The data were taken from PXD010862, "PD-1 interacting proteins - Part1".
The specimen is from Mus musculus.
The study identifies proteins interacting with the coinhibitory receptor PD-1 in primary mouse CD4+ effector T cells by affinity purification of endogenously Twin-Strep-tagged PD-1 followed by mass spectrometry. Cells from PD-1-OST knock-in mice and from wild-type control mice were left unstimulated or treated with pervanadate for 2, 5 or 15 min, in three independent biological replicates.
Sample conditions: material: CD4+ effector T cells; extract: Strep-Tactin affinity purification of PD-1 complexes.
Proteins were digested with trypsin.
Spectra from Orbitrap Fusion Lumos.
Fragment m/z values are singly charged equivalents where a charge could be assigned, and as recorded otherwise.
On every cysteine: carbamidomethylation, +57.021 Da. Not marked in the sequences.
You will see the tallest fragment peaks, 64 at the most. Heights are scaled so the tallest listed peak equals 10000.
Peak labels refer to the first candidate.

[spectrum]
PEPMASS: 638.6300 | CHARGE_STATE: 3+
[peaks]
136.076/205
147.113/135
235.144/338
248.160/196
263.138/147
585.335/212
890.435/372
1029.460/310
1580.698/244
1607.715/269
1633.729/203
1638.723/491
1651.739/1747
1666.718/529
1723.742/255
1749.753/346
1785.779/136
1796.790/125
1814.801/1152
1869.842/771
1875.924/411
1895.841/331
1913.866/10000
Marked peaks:
136.076,imm(Y)
147.113,y1
235.144,a2
248.160,y2
263.138,b2
1580.698,y14
1633.729,y15-H2O
1638.723,a15
1651.739,y15
1666.718,b15
1749.753,b16-H2O
1796.790,y16-H2O
1814.801,y16
1913.866,parent
Top candidate: VYACEVTHQGLSSPVTK and a calcium ion in place of two protons (+37.947 Da), position not fixed by the fragments, probability 0.40
Precursor neutral mass: 1912.868 Da